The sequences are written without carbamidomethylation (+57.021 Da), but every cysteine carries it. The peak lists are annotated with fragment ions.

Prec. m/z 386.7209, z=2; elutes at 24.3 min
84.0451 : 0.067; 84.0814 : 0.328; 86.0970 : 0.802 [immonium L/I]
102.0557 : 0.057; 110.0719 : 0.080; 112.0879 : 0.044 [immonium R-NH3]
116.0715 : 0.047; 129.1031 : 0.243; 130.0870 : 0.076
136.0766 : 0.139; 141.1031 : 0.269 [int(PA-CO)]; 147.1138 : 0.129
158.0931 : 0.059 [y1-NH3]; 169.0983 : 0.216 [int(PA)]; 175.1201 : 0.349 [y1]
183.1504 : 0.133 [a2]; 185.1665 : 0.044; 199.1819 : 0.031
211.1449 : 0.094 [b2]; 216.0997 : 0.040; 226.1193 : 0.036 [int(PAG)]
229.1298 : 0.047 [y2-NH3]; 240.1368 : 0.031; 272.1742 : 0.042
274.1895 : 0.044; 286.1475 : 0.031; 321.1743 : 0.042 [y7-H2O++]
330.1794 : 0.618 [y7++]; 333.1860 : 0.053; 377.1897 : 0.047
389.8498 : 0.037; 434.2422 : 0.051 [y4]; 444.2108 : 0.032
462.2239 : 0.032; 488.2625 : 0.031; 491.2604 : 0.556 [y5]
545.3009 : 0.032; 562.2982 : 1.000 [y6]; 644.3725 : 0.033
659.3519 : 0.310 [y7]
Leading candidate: LPAGTSAR (99%)
Modifications: none
Monoisotopic mass: 771.4239 Da
Mass error: +4.3 ppm
Backbone bonds with an ion: 5 of 7
Source protein: Egg-specific protein (693022, Q17219)
Protein positions: 442-449
Protein's organism: Bombyx mori
Residues the ladder does not order: T5-A7

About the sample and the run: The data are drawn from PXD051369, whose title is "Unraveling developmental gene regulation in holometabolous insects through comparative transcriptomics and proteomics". The sample was sourced from Bombyx mori. Conditions of this sample: material: whole animal; time: egg, freshly laid (white); stage: egg. Cleaved with trypsin. Spectra were acquired by HCD fragmentation; the instrument was Orbitrap Exploris 480.